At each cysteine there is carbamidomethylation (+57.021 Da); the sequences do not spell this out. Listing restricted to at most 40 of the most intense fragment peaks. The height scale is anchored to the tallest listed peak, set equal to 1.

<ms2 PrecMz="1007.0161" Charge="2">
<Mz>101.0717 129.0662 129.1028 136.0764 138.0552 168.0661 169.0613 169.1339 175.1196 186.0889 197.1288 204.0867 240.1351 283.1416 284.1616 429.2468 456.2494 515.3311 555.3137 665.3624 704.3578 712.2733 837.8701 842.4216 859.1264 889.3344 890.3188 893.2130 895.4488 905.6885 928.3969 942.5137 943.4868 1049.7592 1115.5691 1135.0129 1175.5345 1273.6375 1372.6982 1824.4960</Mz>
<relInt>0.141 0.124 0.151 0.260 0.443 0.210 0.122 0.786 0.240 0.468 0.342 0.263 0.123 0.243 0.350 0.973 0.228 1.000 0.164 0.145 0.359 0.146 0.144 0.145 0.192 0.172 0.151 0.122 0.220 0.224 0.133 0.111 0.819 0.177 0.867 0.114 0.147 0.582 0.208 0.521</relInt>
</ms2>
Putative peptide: GQPVSTAVSAPNTVSSTPGQK
P(correct): 0.90
PTMs: none
Chemical formula: C84H141N25O32
Calculated mass: 2012.0174 Da
Share of listed intensity explained: 38%
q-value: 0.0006
Source protein: Nucleosome-remodeling factor subunit BPTF (BPTF, Q12830)
Protein positions: 2225-2245
Species: Homo sapiens
Observed mass: 2012.018 Da
Stretches of unproven order: G1-Q2, V4-A7, S9-A10, P11-V14, S15-T17, P18-K21
Ion assignments:
ion	m/z
y4	429.2468
y7	704.3578
y11	1115.5691
y13	1273.6375
y14	1372.6982
b2	186.0889
b3	283.1416
y1-H2O	129.1028
b2-NH3	169.0613
internal PVS	284.1616
internal PVSTAV	555.3137
immonium Q	101.0717

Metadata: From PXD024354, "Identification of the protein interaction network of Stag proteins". The sample was sourced from Homo sapiens. The study maps chromatin-bound STAG1 (SA1) interaction partners in HCT116 cells with and without acute auxin-induced RAD21 (cohesin) degradation. SA1 immunoprecipitations from untreated, auxin-treated, control siRNA and SA1 siRNA cells, plus IgG mock pulldowns, were compared by label-free quantification in three biological replicates. Sample details: strain: HCT116 RAD21-mAID-mClover OsTIR1; material: chromatin-bound protein immunoprecipitate. Cleaved with trypsin. Recorded on Q Exactive. Multiply charged fragments may be listed at their singly charged m/z, since the data were charge-deconvoluted.